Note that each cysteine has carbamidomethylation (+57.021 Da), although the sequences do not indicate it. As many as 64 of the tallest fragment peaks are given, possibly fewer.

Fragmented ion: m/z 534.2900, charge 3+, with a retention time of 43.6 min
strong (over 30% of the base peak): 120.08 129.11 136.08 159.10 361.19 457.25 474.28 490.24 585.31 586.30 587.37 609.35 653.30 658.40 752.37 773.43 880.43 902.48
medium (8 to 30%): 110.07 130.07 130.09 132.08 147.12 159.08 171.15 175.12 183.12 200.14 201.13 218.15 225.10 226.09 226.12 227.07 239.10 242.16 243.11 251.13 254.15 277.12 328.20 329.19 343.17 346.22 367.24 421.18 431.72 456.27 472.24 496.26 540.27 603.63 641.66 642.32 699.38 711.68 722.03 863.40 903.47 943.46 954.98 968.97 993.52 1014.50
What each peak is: 902.48 (y_8+); 943.46 (b_8+)
Leading candidate: [Carbamyl]-N[Deamidated]KLEGLEDALQKAK
Estimated confidence: low
Could also be: [Carbamyl]-NKLEGLEDALQ[Deamidated]KAK, very low; SAAEIVREIENIEK, very low; [Carbamyl]-NKLEGLEDALQKAK selected as M+1, very low

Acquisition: Material from Homo sapiens was analysed. Protease for the digest: trypsin. Peptide fragmentation: HCD.